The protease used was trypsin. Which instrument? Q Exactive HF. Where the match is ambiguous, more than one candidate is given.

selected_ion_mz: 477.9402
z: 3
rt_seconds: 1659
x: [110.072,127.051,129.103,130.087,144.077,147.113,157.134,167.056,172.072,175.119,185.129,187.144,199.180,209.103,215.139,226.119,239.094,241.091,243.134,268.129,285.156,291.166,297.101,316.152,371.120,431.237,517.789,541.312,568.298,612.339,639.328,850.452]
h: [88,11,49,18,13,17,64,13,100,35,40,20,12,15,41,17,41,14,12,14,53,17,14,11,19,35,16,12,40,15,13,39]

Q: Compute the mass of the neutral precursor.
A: It comes to 1430.799 Da, via (m/z − 1.00728) × 3.

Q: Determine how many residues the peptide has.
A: Peptide length = 14 residues.

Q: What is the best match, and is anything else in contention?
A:
#1 NGLIAITHAHLSGK (confidence 99%)

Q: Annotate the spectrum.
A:
- imm(H), 110.072
- y(1)-H2O, 129.103
- y(1)-NH3, 130.087
- a(2), 144.077
- y(1), 147.113
- internal-IA-CO, 157.134
- b(2), 172.072
- internal-IA, 185.129
- internal-IT-CO, 187.144
- internal-HA, 209.103
- internal-IT, 215.139
- b(3)-NH3, 268.129
- b(3), 285.156
- y(3), 291.166
- y(10)²⁺, 517.789
- y(5), 541.312
- y(6), 612.339
- y(8), 850.452

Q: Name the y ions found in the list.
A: y1, y3, y5, y6, y8 and y10.